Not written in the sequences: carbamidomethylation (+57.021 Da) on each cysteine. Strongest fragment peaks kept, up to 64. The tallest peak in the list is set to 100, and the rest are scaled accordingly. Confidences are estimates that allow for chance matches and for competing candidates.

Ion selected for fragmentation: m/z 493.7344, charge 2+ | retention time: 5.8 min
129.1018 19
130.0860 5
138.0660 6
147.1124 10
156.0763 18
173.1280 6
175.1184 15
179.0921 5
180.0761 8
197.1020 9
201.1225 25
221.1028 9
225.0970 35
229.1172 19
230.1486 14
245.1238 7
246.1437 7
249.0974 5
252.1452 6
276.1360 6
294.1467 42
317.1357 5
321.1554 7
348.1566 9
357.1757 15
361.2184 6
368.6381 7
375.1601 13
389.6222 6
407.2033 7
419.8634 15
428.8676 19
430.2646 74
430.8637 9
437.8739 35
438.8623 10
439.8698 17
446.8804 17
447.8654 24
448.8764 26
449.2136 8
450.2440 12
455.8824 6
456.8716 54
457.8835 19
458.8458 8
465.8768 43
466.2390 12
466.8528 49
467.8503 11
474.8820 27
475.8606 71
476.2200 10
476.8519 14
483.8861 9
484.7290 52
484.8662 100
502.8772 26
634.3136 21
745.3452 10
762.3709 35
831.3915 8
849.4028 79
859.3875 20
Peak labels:
- 175.1184: y1
- 361.2184: y3
- 634.3136: y6
- 762.3709: y7
- 849.4028: y8
- 225.0970: b2
- 245.1238: y2-NH3
- 745.3452: y7-NH3
- 831.3915: y8-H2O
- 197.1020: a2
- 484.7290: p-H2O++
Proposed sequence: HSQGSEVSR
Certainty: confident, 99%
Modifications: none | Explained intensity: 21% | Bond coverage: 5 of 8 | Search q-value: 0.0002 | Protein match: Myomesin-1 (Myom1, Q62234) | Residues: 87-95 | Taxon: Mus musculus | Neutral mass: 985.454 Da

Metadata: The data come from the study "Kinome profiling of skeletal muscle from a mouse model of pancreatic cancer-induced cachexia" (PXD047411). Sampled organism(s): Mus musculus. Recorded for this sample: strain: C57BL/6J; material: quadriceps muscle; extract: multiplexed kinase inhibitor bead enrichment. The digestion used trypsin. Fragmentation was carried out by HCD, with Q Exactive HF as the instrument.